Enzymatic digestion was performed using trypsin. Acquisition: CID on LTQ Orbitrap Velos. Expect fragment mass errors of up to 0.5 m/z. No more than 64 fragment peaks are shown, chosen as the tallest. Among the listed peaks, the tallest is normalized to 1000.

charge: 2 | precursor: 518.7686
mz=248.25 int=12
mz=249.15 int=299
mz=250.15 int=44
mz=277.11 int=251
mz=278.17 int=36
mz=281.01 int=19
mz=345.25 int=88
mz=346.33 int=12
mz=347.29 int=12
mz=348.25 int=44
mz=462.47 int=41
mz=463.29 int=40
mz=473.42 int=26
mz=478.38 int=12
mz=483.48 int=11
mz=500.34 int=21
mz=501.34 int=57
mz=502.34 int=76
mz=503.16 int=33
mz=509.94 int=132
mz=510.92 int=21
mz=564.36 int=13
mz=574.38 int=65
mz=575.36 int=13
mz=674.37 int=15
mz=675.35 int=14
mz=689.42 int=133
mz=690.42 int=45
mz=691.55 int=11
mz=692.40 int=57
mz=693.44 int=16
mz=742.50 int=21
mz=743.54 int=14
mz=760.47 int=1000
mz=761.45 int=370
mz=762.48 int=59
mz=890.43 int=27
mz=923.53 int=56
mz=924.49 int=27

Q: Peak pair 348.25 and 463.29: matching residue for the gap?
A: That is a gap of 115.04, so it matches aspartate (D) (residue mass 115.03).

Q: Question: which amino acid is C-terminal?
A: Lysine (K)

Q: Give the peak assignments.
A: 248.25: y2 +TK; 345.25: y3 +P; 473.42: y4 +Q; 574.38: y5 +T; 689.42: y6 +D; 760.47: y7 +A; 923.53: y8 +Y; 462.47: y8 2+; 277.11: b2 +LY; 348.25: b3 +A; 463.29: b4 +D; 564.36: b5 +T; 692.40: b6 +Q; 890.43: b8 +PT; 742.50: y7-H2O; 674.37: b6-H2O; 249.15: a2; 509.94: p-H2O 2+; 575.36: y5 iso1; 690.42: y6 iso1; 693.44: b6 iso1; 761.45: y7 iso1; 924.49: y8 iso1

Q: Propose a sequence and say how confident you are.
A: LYADTQPTK
Probability: 0.99